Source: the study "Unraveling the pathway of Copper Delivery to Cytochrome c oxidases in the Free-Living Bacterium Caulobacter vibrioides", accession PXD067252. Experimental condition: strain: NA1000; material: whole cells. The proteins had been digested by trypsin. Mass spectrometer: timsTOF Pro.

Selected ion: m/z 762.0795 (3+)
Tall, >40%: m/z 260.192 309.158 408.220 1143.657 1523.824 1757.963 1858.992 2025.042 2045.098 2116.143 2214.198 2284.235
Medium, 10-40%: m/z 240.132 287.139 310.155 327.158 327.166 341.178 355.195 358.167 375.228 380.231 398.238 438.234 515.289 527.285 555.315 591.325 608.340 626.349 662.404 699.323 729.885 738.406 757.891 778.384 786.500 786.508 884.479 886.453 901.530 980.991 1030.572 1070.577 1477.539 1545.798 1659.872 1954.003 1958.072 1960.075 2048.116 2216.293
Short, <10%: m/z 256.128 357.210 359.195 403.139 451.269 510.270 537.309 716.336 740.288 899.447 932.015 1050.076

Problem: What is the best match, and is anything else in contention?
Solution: APASVTVISGQ[Deamidated]EIEDGLIKDIK
Probability: 95%
Not ruled out: none close

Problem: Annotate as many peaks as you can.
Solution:
260.19	y2
375.23	y3
786.51	y7
901.53	y8
451.27	y8^2
1030.57	y9
1143.66	y10
729.89	y13^2
1545.80	y14
1757.96	y16
1858.99	y17
1958.07	y18
2045.10	y19
2116.14	y20
738.41	y21^3
240.13	b3
327.17	b4
527.29	b6
626.35	b7
2025.04	b20
357.21	y3-H2O
1050.08	y20-NH3^2
309.16	b4-H2O
408.22	b5-H2O
608.34	b7-H2O
2284.24	precursor
256.13	int PAS
355.20	int PASV
555.32	int PASVTV